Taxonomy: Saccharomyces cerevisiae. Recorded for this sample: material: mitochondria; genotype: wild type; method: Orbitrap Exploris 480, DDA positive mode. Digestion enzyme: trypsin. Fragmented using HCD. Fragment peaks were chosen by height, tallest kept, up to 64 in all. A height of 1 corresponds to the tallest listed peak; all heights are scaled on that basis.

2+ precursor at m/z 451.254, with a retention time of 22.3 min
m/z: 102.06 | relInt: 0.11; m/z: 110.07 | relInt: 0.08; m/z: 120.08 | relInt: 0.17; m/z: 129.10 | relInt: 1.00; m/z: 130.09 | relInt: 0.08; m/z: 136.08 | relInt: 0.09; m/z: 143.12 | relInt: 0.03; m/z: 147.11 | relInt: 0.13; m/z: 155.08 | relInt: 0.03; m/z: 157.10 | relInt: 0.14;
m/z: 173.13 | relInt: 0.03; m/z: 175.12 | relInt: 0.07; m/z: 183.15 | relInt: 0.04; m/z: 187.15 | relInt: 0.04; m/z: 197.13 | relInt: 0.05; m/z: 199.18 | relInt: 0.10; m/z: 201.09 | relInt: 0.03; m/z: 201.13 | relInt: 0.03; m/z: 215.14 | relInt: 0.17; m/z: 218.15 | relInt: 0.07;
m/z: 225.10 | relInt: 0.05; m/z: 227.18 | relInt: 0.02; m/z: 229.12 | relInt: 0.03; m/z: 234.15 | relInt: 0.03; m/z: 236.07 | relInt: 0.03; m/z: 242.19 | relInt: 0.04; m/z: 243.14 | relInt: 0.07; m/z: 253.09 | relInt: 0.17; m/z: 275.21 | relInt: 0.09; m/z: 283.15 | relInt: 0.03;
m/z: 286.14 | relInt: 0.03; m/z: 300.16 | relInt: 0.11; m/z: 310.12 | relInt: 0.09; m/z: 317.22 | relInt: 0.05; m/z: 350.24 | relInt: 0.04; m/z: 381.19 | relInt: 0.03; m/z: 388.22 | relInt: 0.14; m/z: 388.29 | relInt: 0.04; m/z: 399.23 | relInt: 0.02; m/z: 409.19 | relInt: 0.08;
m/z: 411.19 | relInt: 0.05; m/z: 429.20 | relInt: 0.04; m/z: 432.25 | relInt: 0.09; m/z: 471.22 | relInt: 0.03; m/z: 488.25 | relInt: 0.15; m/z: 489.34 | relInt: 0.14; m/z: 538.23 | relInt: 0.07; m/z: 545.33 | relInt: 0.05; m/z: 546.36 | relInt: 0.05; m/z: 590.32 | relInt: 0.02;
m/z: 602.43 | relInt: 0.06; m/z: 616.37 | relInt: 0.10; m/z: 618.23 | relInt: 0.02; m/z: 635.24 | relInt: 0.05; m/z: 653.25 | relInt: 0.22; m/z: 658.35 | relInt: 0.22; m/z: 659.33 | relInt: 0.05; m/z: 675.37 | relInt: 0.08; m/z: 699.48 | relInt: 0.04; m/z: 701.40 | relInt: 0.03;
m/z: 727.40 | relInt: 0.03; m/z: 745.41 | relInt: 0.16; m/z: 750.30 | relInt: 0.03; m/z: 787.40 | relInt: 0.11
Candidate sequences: {"GVEAIDVAK": "99%"}
Modified residues: none
Elemental formula: C39H68N10O14
Monoisotopic mass: 900.4916 Da
Species: Saccharomyces cerevisiae
Stretches of unproven order: G1-V2
Fragment annotation:
102.06,imm. E
129.10,a2
130.09,y1-NH3
147.11,y1
157.10,b2
201.13,y2-NH3
218.15,y2
286.14,b3
300.16,int VEA
317.22,y3
399.23,int AIDV
429.20,int EAID
432.25,y4
545.33,y5
616.37,y6
727.40,y7-H2O
745.41,y7
Probable co-eluting peptide: DHGVEDPLTLKK/3 at m/z 451.25, with b2 253.09, y2 275.21, b3 310.12, y3 388.29, b4 409.19, y4 489.34, b5 538.23, y5 602.43, b6 653.25, y6 699.48, b7 750.30